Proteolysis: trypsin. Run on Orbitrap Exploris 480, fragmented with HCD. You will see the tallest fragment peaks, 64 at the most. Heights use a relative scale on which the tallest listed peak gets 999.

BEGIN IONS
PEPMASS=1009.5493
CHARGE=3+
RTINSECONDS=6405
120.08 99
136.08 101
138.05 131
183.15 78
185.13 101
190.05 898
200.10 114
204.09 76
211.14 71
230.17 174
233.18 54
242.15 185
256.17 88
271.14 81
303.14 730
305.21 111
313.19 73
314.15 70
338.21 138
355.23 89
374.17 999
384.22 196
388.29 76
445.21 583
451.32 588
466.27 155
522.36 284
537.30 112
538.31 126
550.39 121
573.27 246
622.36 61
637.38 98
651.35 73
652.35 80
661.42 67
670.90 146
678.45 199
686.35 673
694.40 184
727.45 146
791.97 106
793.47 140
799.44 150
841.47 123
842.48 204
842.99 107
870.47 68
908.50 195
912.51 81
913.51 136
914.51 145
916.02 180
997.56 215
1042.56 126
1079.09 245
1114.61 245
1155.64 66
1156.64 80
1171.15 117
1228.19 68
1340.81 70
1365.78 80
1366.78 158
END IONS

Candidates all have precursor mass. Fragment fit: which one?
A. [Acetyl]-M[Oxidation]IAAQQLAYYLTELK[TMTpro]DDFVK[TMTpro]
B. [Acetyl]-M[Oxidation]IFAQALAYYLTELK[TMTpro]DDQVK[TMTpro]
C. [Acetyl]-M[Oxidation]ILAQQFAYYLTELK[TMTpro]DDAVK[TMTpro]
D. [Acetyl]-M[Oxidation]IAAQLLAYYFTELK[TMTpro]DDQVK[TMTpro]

D, peptide [Acetyl]-M[Oxidation]IAAQLLAYYFTELK[TMTpro]DDQVK[TMTpro]. b and y ions matched to peaks: 7 for A, 12 for B, 4 for C and 22 for D.

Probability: 0.99
Explained peaks: 451.32 = y1, 550.39 = y2, 678.45 = y3, 793.47 = y4, 908.50 = y5, 1340.81 = y6, 670.90 = y6++, 727.45 = y7++, 791.97 = y8++, 916.02 = y10++, 997.56 = y11++, 1079.09 = y12++, 1114.61 = y13++, 1171.15 = y14++, 190.05 = b1, 303.14 = b2, 374.17 = b3, 445.21 = b4, 573.27 = b5, 686.35 = b6, 799.44 = b7, 870.47 = b8, 661.42 = y3-NH3, 622.36 = b6-CH4SO, 842.48 = a8, 185.13 = int IA, 200.10 = int AQ, 242.15 = int QL, 256.17 = int IAA, 271.14 = int AAQ, 313.19 = int AQL, 355.23 = int QLL, 384.22 = int IAAQ, 120.08 = imm(F), 136.08 = imm(Y), 305.21 = tag ion